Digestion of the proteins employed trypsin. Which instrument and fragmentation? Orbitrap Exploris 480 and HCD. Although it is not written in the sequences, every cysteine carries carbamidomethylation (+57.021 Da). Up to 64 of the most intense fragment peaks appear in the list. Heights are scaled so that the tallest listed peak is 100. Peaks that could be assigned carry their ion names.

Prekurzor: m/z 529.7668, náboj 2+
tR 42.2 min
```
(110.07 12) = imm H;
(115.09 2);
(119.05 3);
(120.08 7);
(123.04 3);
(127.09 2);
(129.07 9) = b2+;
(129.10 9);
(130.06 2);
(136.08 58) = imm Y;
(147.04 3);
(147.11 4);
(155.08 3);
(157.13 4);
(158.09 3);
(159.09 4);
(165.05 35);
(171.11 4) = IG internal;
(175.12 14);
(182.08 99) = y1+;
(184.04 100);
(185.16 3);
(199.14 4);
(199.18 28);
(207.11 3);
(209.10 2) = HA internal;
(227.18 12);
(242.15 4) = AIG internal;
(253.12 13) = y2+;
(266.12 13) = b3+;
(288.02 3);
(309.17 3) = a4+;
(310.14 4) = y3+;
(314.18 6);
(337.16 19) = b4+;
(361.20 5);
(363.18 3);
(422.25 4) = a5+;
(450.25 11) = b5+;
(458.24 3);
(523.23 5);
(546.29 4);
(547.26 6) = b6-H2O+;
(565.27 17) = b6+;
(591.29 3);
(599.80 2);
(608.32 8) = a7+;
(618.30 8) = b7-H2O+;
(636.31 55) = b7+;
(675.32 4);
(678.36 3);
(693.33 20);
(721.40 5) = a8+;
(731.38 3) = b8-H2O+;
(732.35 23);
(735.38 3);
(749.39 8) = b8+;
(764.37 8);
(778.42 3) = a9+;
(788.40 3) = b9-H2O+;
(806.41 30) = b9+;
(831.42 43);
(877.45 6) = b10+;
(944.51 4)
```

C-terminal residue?
Y = tyrosine.

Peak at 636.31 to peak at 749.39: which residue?
That is a gap of 113.08, so it matches leucine or isoleucine (L/I) (residue mass 113.08).

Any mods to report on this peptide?
No, nothing to report.

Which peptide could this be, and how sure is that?
1. AGHAIDAIGAY - 99%

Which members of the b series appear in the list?
b2, b3, b4, b5, b6, b7, b8, b9 and b10.